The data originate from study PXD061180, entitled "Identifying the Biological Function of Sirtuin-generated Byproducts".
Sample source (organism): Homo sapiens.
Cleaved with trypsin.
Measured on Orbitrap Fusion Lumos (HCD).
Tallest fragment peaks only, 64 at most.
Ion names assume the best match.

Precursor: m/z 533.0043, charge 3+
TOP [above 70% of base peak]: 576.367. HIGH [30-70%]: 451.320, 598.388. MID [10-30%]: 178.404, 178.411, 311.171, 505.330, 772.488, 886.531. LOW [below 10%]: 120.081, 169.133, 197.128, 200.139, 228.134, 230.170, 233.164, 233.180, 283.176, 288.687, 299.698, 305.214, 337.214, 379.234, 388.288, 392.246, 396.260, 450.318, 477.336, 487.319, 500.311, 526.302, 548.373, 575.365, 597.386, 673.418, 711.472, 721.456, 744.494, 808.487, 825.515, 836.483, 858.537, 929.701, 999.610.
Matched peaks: 451.32: y1 +K(+304.21), 598.39: y2 +F, 299.70: y2 2+, 711.47: y3 +I, 825.52: y4 +N, 392.25: b1 +(+304.21)-S, 505.33: b2 +L, 576.37: b3 +A, 673.42: b4 +P, 772.49: b5 +V, 886.53: b6 +N, 999.61: b7 +I, 808.49: y4-NH3, 487.32: b2-H2O, 477.34: a2, 548.37: a3, 744.49: a5, 858.54: a6, 169.13: int PV-CO, 197.13: int PV, 200.14: int NI-CO, 228.13: int NI, 311.17: int PVN, 120.08: imm. F, 305.21: intact tag
Leading candidate: (+304.21)-SLAPVNIFK(+304.21)
How sure: 0.99
Mods: a TMTpro tag on the N-terminus and a TMTpro tag on K9
Calculated monoisotopic mass: 1595.9896 Da
Mass error: +0.9 ppm
Cleavages seen: 8 of 8
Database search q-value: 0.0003
Taxon: Homo sapiens
Precursor neutral mass: 1595.991 Da